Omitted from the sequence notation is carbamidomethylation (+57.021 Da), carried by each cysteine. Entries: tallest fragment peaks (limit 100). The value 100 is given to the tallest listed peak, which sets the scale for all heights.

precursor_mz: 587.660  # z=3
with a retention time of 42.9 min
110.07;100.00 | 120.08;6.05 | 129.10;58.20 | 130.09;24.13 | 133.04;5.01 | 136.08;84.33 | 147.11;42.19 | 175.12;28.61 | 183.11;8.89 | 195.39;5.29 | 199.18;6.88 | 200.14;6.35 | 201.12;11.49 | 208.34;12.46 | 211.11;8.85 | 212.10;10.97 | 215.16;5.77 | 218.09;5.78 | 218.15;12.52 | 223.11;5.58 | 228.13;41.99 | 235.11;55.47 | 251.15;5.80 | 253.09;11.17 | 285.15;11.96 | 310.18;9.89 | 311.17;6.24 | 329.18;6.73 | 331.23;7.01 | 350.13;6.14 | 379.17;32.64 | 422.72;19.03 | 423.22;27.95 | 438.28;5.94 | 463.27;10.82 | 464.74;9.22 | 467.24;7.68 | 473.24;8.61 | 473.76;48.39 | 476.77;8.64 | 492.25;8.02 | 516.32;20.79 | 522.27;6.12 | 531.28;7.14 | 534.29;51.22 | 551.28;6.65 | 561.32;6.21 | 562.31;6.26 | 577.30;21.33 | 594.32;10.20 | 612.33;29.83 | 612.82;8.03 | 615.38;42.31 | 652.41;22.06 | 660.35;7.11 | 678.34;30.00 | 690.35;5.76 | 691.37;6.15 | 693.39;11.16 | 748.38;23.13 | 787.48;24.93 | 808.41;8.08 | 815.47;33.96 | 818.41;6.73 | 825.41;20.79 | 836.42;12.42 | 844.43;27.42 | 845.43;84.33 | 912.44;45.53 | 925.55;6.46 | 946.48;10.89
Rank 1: [+27.9949]-GGVHLTKDPNVVGQLAK
Reliability: fair
Other possibilities: n/a
Observed mass: 1759.958 Da
Peak labels: 110.07 = imm H | 129.10 = y1-H2O | 130.09 = y1-NH3 | 147.11 = y1 | 200.14 = y2-H2O | 201.12 = y2-NH3 | 218.15 = y2 | 285.15 = int. VGQ | 311.17 = int. PNV | 331.23 = y3 | 379.17 = b4 | 463.27 = y9 2+ | 467.24 = b9 2+ | 492.25 = b5 | 516.32 = y5 | 615.38 = y6 | 818.41 = b8-H2O | 836.42 = b8 | 925.55 = y9

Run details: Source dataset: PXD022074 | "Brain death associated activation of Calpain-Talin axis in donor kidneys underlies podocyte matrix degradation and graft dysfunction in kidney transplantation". The sample was taken from Homo sapiens. Sample details: run type: fraction series; material: kidney cortex biopsy, pooled; fraction: gel slice 15. Digestion protease: trypsin. Measured on Q Exactive HF.